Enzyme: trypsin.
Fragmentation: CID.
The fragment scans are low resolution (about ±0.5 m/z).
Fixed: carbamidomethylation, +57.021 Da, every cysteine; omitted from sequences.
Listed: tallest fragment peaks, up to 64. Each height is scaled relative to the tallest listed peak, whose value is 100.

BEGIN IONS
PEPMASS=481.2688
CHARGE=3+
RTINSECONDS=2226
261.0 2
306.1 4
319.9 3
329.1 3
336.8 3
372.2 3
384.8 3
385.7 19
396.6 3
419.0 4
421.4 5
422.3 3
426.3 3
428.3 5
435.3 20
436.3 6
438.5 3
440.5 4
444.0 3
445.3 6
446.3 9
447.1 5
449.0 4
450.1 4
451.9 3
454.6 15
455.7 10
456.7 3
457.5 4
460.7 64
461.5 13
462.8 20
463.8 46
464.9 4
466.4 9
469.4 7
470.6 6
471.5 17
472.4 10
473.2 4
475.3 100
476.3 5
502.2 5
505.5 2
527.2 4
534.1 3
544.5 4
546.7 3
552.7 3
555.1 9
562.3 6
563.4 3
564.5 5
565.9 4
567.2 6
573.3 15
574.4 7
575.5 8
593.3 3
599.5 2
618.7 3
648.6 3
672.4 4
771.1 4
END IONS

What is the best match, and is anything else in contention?
RHFTDLVAIQNK
Posterior probability: 99%
Also possible: none close

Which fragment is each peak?
b6^2 385.7; b7^2 435.3; prec-H2O^3 475.3; y5 573.3; y5 13C 574.4; y6 672.4

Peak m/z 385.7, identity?
m/z 385.7 = b6^2; the first 6 residues (RHFTDL), charge 2+.